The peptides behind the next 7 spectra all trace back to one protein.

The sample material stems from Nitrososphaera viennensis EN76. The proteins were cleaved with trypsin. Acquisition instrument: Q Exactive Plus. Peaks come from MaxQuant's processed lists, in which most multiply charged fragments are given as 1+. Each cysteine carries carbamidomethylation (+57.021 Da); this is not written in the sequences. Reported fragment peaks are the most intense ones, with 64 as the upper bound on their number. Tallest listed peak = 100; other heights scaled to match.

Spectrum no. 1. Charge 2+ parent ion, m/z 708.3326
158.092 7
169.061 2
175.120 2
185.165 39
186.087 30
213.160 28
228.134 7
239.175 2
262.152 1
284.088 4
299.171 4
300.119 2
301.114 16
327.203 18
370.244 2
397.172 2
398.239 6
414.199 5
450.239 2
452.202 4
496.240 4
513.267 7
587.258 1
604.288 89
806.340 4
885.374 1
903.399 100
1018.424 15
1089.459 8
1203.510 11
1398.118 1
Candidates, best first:
- VLNADPSDPMNSR (confident)
Identified fragments:
- y1, 175.120
- y2, 262.152
- y5, 604.288
- y7, 806.340
- y8, 903.399
- y8 2+, 452.202
- y9, 1018.424
- y10, 1089.459
- y11, 1203.510
- b2, 213.160
- b3, 327.203
- b4, 398.239
- b5, 513.267
- y1-NH3, 158.092
- y5-NH3, 587.258
- b5-NH3, 496.240
- a2, 185.165
- a4, 370.244
- int(NA), 186.087
- int(LN), 228.134
- int(LNA), 299.171
- int(DPS), 300.119
- int(NAD), 301.114
- int(PSDP), 397.172
- int(LNAD), 414.199

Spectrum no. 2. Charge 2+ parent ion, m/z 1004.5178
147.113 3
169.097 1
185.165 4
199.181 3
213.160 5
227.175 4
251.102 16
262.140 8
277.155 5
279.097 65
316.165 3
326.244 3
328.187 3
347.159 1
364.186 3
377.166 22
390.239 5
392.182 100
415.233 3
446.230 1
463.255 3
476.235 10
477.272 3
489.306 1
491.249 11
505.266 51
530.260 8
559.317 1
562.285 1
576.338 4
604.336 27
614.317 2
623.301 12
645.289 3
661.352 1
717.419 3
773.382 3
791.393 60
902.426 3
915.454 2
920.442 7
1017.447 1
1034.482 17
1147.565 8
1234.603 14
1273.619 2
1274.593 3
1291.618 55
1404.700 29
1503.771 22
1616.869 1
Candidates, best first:
- DYLIVIGSLNEPAFVDDK (confident)
Identified fragments:
- y1, 147.113
- y2, 262.140
- y3, 377.166
- y4, 476.235
- y5, 623.301
- y7, 791.393
- y8, 920.442
- y9, 1034.482
- y10, 1147.565
- y11, 1234.603
- y12, 1291.618
- y13, 1404.700
- y14, 1503.771
- b2, 279.097
- b3, 392.182
- b4, 505.266
- b5, 604.336
- b6, 717.419
- y7-H2O, 773.382
- y8-H2O, 902.426
- y9-NH3, 1017.447
- y12-NH3, 1274.593
- a2, 251.102
- a3, 364.186
- a4, 477.272
- a5, 576.338
- int(PA), 169.097
- int(IV-CO), 185.165
- int(LI-CO), 199.181
- int(IV), 213.160
- int(LI), 227.175
- int(YL), 277.155
- int(PAF), 316.165
- int(LIV), 326.244
- int(YLI), 390.239
- int(PAFV), 415.233
- int(YLIV), 489.306
- int(PAFVD), 530.260
- int(PAFVDD), 645.289

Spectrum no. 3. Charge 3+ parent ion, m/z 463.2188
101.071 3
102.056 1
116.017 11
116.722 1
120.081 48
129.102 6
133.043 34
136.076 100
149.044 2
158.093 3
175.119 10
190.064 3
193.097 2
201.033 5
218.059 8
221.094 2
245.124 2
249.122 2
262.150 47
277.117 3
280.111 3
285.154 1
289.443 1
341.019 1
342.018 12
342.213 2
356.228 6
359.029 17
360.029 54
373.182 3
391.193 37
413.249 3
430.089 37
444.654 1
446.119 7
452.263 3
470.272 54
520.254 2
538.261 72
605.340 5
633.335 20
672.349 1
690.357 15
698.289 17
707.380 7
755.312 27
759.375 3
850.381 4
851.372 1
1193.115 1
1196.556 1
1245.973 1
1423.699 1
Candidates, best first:
- KGVAGGYGCFESR (confident)
Identified fragments:
- y1, 175.119
- y2, 262.150
- y3, 391.193
- y4, 538.261
- y5, 698.289
- y6, 755.312
- b4, 356.228
- b5, 413.249
- b6, 470.272
- b7, 633.335
- b8, 690.357
- b9, 850.381
- y1-NH3, 158.093
- y2-NH3, 245.124
- y3-H2O, 373.182
- y4-H2O, 520.254
- b6-H2O, 452.263
- b8-H2O, 672.349
- a7, 605.340
- int(GC-CO), 190.064
- int(GC), 218.059
- int(FE-CO), 249.122
- int(FE), 277.117
- int(GVAG), 285.154
- immonium E, 102.056
- immonium F, 120.081
- immonium C(cam), 133.043
- immonium Y, 136.076

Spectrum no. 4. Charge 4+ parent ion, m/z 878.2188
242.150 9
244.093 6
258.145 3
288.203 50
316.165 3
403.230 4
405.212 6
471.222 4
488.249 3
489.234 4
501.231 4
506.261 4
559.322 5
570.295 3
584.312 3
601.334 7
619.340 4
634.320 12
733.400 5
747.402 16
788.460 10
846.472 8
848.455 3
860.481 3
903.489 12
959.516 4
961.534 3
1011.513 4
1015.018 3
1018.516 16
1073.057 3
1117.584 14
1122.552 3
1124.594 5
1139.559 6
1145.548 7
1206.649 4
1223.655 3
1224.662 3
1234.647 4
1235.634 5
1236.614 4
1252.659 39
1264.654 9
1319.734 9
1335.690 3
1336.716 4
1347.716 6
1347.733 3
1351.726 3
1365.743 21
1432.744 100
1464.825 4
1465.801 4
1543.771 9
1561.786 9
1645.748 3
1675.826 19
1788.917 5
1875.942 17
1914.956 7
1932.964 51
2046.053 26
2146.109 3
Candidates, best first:
- QLYTIGGKDYLIVIGSLNEPAFVDDKTGVDLR (confident)
Identified fragments:
- y2, 288.203
- y3, 403.230
- y5, 559.322
- y7, 788.460
- y8, 903.489
- y9, 1018.516
- y10, 1117.584
- y11, 1264.654
- y12, 1335.690
- y13, 1432.744
- y14, 1561.786
- y15, 1675.826
- y16, 1788.917
- y17, 1875.942
- y18, 1932.964
- y19, 2046.053
- y20 2+, 1073.057
- b2, 242.150
- b3, 405.212
- b4, 506.261
- b5, 619.340
- b10 2+, 570.295
- b11, 1252.659
- b12, 1365.743
- y14-H2O, 1543.771
- y18-H2O, 1914.956
- y19-NH3 2+, 1015.018
- b4-H2O, 488.249
- b4-NH3, 489.234
- b5-H2O, 601.334
- b10-NH3, 1122.552
- b11-H2O, 1234.647
- b11-NH3, 1235.634
- b12-H2O, 1347.733
- a11, 1224.662
- int(NE), 244.093
- int(IGS), 258.145
- int(PAF), 316.165

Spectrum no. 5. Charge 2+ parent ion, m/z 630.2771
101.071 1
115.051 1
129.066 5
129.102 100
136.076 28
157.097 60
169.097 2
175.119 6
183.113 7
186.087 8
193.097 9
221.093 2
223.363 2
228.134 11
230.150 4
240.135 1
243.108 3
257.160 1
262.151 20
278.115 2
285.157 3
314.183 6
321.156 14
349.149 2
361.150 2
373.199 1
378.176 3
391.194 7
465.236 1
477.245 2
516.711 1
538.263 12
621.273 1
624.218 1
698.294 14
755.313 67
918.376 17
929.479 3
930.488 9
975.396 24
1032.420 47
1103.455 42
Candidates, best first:
- GVAGGYGCFESR (confident)
Identified fragments:
- y1, 175.119
- y2, 262.151
- y3, 391.194
- y4, 538.263
- y5, 698.294
- y6, 755.313
- y7, 918.376
- y8, 975.396
- y9, 1032.420
- y9 2+, 516.711
- y10, 1103.455
- b2, 157.097
- b3, 228.134
- b4, 285.157
- a2, 129.102
- a4, 257.160
- p-H2O 2+, 621.273
- int(AG-CO), 101.071
- int(GG), 115.051
- int(AG), 129.066
- int(AGG), 186.087
- int(GY-CO), 193.097
- int(GY), 221.093
- int(GGY), 278.115
- int(AGGY), 349.149
- immonium Y, 136.076

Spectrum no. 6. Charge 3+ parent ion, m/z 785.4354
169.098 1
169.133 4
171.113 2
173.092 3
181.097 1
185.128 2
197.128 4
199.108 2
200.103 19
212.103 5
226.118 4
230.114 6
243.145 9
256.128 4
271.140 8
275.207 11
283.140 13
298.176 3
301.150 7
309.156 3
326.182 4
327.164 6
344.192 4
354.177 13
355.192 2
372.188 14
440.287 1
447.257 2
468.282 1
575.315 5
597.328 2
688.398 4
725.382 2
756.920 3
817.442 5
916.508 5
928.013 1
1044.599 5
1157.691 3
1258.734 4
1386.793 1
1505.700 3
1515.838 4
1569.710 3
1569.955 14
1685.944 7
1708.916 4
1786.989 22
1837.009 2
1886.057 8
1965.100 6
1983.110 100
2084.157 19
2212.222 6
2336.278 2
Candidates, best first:
- AAGATPVTGLEQTLKVEIGAGDKK (confident)
Identified fragments:
- y2, 275.207
- y4, 447.257
- y6, 575.315
- y7, 688.398
- y8, 817.442
- y9, 916.508
- y10, 1044.599
- y11, 1157.691
- y12, 1258.734
- y13, 1386.793
- y14, 1515.838
- y16, 1685.944
- y17, 1786.989
- y18, 1886.057
- y19, 1983.110
- y20, 2084.157
- y22, 2212.222
- b3, 200.103
- b4, 271.140
- b5, 372.188
- b19, 1837.009
- b5-H2O, 354.177
- a4, 243.145
- a5, 344.192
- int(PV-CO), 169.133
- int(GL), 171.113
- int(AT), 173.092
- int(TP-H2O), 181.097
- int(PV), 197.128
- int(TP), 199.108
- int(QT-H2O), 212.103
- int(QT), 230.114
- int(TPV), 298.176
- int(GDK), 301.150
- int(GATP), 327.164
- int(PVTGL), 468.282
- int(PVTGLE), 597.328

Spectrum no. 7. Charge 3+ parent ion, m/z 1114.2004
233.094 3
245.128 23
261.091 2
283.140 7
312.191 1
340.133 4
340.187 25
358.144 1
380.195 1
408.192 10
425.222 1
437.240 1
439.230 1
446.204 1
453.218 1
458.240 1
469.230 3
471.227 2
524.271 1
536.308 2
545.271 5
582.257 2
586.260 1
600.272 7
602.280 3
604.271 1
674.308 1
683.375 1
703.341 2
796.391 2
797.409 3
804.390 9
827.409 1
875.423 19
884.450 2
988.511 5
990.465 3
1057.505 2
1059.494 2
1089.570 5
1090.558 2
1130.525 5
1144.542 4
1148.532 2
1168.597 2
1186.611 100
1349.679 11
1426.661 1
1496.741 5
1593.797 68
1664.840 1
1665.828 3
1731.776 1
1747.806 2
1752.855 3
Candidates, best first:
- EMPLEPVFNSPGQYSAPFYPTIATTYTYR (confident)
Identified fragments:
- y3, 439.230
- y5, 703.341
- y6, 804.390
- y7, 875.423
- y8, 988.511
- y9, 1089.570
- y10, 1186.611
- y11, 1349.679
- y12, 1496.741
- y13, 1593.797
- y13 2+, 797.409
- y14, 1664.840
- b2, 261.091
- b3, 358.144
- b4, 471.227
- b5, 600.272
- b7, 796.391
- b9, 1057.505
- b10, 1144.542
- b13, 1426.661
- b16, 1747.806
- y10-H2O, 1168.597
- b3-H2O, 340.133
- b4-H2O, 453.218
- b5-H2O, 582.257
- a2, 233.094
- int(PF), 245.128
- int(PGQ), 283.140
- int(PTI), 312.191
- int(PLE), 340.187
- int(PFY), 408.192
- int(PLEP), 437.240
- int(FNSP), 446.204
- int(PVFN), 458.240
- int(PLEPV), 536.308
- int(PVFNS), 545.271
- int(PGQYSA), 604.271
- int(PLEPVF), 683.375

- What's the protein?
  Uncharacterized protein (NVIE_1457, A0A060HQ44).

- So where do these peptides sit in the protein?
  QLYTIGGKDYLIVIGSLNEPAFVDDKTGVDLR (30-61), DYLIVIGSLNEPAFVDDK (38-55), VLNADPSDPMNSR (62-74), AAGATPVTGLEQTLKVEIGAGDKK (75-98), EMPLEPVFNSPGQYSAPFYPTIATTYTYR (100-128), KGVAGGYGCFESR (168-180), GVAGGYGCFESR (169-180).

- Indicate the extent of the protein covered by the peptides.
  The covered part amounts to 111 of 251 residues (44%).